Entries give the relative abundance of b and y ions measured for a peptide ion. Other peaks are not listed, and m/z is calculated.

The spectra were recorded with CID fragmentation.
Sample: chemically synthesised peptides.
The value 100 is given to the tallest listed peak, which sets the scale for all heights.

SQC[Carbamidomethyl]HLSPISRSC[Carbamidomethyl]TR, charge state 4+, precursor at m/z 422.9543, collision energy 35
138.587 1 y(2)^2+
175.119 1 y(1)
216.098 11 b(2)
256.126 1 y(6)^3+
257.097 1 b(4)^2+
262.118 1 y(4)^2+
276.167 1 y(2)
293.820 1 y(7)^3+
313.639 2 b(5)^2+
326.171 27 y(8)^3+
340.169 6 y(5)^2+
355.182 2 y(9)^3+
357.155 14 b(6)^2+
376.129 1 b(3)
383.685 4 y(6)^2+
392.877 2 y(10)^3+
418.540 1 b(11)^3+
438.563 3 y(11)^3+
440.227 8 y(7)^2+
462.224 1 b(8)^2+
471.884 1 b(12)^3+
488.753 49 y(8)^2+
491.906 100 y(12)^3+
505.566 1 b(13)^3+
505.740 1 b(9)^2+
513.187 7 b(4)
523.229 2 y(4)
532.269 16 y(9)^2+
534.593 4 y(13)^3+
588.811 5 y(10)^2+
626.271 1 b(5)
627.306 1 b(11)^2+
657.341 1 y(11)^2+
679.330 1 y(5)
707.322 1 b(12)^2+
713.304 3 b(6)
801.385 1 y(13)^2+
810.356 1 b(7)
879.447 1 y(7)

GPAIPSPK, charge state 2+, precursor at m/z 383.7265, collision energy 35
147.113 1 y(1)
155.081 11 b(2)
214.629 1 y(4)^2+
226.119 15 b(3)
244.166 2 y(2)
271.171 1 y(5)^2+
306.689 1 y(6)^2+
331.198 2 y(3)
339.203 54 b(4)
355.216 7 y(7)^2+
428.250 100 y(4)
436.255 1 b(5)
523.287 2 b(6)
541.334 18 y(5)
612.372 40 y(6)
620.340 1 b(7)
709.424 1 y(7)

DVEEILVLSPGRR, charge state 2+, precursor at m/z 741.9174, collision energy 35
215.103 1 b(2)
331.220 1 y(2)
343.209 1 y(6)^2+
344.145 2 b(3)
388.242 1 y(3)
392.743 1 y(7)^2+
449.285 3 y(8)^2+
473.188 9 b(4)
485.294 6 y(4)
505.827 15 y(9)^2+
570.348 20 y(10)^2+
572.326 8 y(5)
586.272 7 b(5)
634.870 5 y(11)^2+
684.404 100 y(12)^2+
685.410 13 y(6)
699.356 7 b(6)
784.479 4 y(7)
798.424 6 b(7)
897.563 4 y(8)
911.508 2 b(8)
998.540 1 b(9)
1010.647 1 y(9)
1095.593 1 b(10)
1139.690 1 y(10)
1152.615 1 b(11)
1268.732 1 y(11)
1308.716 8 b(12)

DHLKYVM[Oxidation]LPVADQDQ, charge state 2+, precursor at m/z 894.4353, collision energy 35
253.093 1 b(2)
262.103 1 y(2)
366.177 7 b(3)
390.162 6 y(3)
452.223 1 b(7)^2+
494.272 4 b(4)
505.189 9 y(4)
557.292 1 b(9)^2+
576.226 14 y(5)
606.826 3 b(10)^2+
642.344 4 b(11)^2+
657.336 5 b(5)
675.294 2 y(6)
699.858 3 b(12)^2+
756.404 22 b(6)
763.887 23 b(13)^2+
768.392 3 y(13)^2+
772.347 100 y(7)
821.401 60 b(14)^2+
836.922 14 y(14)^2+
885.431 30 y(8)
903.439 14 b(7)
1016.523 90 b(8)
1032.467 13 y(9)
1113.576 3 b(9)
1131.535 4 y(10)
1212.645 36 b(10)
1283.682 23 b(11)
1294.598 5 y(11)
1398.709 18 b(12)
1422.693 6 y(12)
1526.767 1 b(13)
1535.777 5 y(13)
1641.794 2 b(14)

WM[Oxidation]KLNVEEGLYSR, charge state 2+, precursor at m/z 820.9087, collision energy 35
262.151 2 y(2)
334.122 4 b(2)
362.685 2 y(6)^2+
425.214 6 y(3)
427.206 2 y(7)^2+
459.231 1 b(7)^2+
462.217 6 b(3)
538.298 3 y(4)
552.263 2 b(9)^2+
575.301 8 b(4)
590.304 4 y(10)^2+
595.320 13 y(5)
654.351 25 y(11)^2+
689.344 7 b(5)
690.337 7 b(11)^2+
724.362 11 y(6)
727.869 9 y(12)^2+
788.412 100 b(6)
853.405 22 y(7)
917.455 3 b(7)
952.473 10 y(8)
1046.498 5 b(8)
1066.516 26 y(9)
1103.519 3 b(9)
1179.600 24 y(10)
1216.603 3 b(10)
1307.695 14 y(11)
1379.666 2 b(11)
1454.731 1 y(12)
1466.698 4 b(12)

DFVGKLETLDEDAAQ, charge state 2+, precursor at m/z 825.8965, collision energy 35
263.103 3 b(2)
289.151 3 y(3)
362.171 4 b(3)
395.211 1 b(7)^2+
404.178 6 y(4)
419.193 2 b(4)
502.277 23 b(9)^2+
533.220 8 y(5)
547.287 7 b(5)
624.311 1 b(11)^2+
645.315 5 y(12)^2+
648.247 56 y(6)
660.372 13 b(6)
681.825 4 b(12)^2+
694.849 22 y(13)^2+
717.343 16 b(13)^2+
752.862 13 b(14)^2+
761.331 24 y(7)
768.383 2 y(14)^2+
789.414 54 b(7)
862.379 41 y(8)
890.462 23 b(8)
991.421 11 y(9)
1003.546 100 b(9)
1104.505 8 y(10)
1118.573 20 b(10)
1232.600 2 y(11)
1247.615 15 b(11)
1289.622 16 y(12)
1362.642 9 b(12)
1388.690 1 y(13)
1433.679 29 b(13)
1504.717 55 b(14)